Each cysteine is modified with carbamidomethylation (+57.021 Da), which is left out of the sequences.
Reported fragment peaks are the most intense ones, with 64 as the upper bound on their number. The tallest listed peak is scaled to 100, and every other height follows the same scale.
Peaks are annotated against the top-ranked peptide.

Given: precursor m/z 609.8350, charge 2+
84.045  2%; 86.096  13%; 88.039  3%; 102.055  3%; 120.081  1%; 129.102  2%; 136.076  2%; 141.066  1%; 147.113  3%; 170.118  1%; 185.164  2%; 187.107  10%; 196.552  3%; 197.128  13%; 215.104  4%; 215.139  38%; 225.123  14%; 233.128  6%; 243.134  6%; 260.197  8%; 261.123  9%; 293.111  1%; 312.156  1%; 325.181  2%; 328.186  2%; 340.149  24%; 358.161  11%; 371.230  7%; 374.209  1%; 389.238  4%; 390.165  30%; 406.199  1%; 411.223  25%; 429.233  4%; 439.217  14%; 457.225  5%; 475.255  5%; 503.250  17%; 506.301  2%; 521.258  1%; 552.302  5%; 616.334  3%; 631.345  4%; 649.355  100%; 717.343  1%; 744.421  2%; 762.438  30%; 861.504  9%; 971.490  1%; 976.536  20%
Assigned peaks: 147.113 = y(1)+ +K, 260.197 = y(2)+ +L, 389.238 = y(3)+ +E, 552.302 = y(4)+ +Y, 649.355 = y(5)+ +P, 325.181 = y(5)++, 762.438 = y(6)+ +I, 861.504 = y(7)+ +V, 976.536 = y(8)+ +D, 243.134 = b(2)+ +EL, 358.161 = b(3)+ +D, 457.225 = b(4)+ +V, 129.102 = y(1)-H2O+, 371.230 = y(3)-H2O+, 631.345 = y(5)-H2O+, 744.421 = y(6)-H2O+, 225.123 = b(2)-H2O+, 340.149 = b(3)-H2O+, 439.217 = b(4)-H2O+, 102.055 = a(1)+, 215.139 = a(2)+, 429.233 = a(4)+, 187.107 = internal-DV-CO, 215.104 = internal-DV, 233.128 = internal-PY-CO, 261.123 = internal-PY, 293.111 = internal-YE, 328.186 = internal-LDV, 374.209 = internal-IPY, 390.165 = internal-PYE, 406.199 = internal-YEL, 503.250 = internal-IPYE, 84.045 = imm E-H2O, 86.096 = imm L/I, 88.039 = imm D, 136.076 = imm Y
ID: ELDVIPYELK
Reliability: high
Other candidates: n/a
PTMs: none; Theoretical neutral mass: 1217.6544 Da; Error: +0.9 ppm; Matched intensity: 87%; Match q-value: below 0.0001; Organism: Sordaria macrospora; Order taken from the database: E1-L2

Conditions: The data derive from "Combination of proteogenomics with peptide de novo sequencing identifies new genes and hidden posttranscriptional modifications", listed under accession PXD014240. Species sampled: Sordaria macrospora. Recorded for this sample: strain: R19027 (wild type); genotype: wild type; genome: PRJNA391581; material: mycelium; time: 7 days; medium: BMM liquid medium; method: trypsin digestion, pH 8. Enzyme: trypsin.